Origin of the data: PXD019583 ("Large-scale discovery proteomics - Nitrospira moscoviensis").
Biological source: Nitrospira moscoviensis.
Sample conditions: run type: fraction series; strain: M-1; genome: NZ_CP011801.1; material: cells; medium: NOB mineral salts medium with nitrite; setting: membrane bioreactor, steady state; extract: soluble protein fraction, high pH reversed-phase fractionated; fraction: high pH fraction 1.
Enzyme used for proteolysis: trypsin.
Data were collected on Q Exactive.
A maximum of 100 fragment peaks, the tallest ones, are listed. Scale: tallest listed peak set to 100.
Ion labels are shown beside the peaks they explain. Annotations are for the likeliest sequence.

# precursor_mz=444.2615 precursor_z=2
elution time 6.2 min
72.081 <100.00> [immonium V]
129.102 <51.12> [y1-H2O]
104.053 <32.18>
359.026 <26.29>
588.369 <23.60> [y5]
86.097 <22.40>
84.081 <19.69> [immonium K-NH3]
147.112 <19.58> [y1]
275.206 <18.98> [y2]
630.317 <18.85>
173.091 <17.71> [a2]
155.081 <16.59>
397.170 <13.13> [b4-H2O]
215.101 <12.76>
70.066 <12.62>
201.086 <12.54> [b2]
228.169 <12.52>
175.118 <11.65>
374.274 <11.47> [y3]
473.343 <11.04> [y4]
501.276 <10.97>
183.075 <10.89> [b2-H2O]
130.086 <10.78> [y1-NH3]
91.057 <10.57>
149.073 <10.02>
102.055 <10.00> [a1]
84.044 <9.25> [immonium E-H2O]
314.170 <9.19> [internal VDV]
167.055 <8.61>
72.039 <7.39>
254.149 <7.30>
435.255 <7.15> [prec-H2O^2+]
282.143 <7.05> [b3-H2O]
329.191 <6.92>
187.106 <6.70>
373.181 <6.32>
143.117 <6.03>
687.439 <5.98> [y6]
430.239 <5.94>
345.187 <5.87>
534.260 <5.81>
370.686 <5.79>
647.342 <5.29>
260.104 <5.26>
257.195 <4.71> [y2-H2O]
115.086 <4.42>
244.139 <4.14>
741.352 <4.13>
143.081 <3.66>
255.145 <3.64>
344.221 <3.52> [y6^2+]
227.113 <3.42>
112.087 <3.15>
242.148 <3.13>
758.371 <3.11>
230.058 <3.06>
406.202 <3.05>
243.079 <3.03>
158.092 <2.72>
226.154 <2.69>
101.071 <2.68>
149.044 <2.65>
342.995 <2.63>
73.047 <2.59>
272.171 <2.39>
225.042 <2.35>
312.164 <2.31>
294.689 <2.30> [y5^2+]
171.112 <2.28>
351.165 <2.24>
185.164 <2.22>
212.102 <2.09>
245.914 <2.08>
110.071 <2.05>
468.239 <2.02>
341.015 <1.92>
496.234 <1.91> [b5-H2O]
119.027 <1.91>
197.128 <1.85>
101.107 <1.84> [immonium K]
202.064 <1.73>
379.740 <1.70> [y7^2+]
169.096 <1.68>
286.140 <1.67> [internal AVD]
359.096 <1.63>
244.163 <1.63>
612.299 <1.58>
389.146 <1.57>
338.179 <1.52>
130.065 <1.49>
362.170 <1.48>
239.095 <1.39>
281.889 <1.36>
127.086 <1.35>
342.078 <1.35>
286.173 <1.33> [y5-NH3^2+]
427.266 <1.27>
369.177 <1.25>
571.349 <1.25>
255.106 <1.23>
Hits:
  EAVDVVKK (99%)
Elemental formula: C39H70N10O13; Matched intensity: 50%; Bond coverage: 7 of 7; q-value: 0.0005; Source protein: Large ribosomal subunit protein uL1 (rplA, A0A0K2G9K8); Organism: Nitrospira moscoviensis; Order not shown by the fragments: none
Apparently also in the isolation window: MQEATGPR, 2+, precursor 445.21. Ions: y1 175.118, b2 260.104, y2 272.171, y3 329.191, b3 389.146, y4 430.239, y5 501.276, y6 630.317, y7 758.371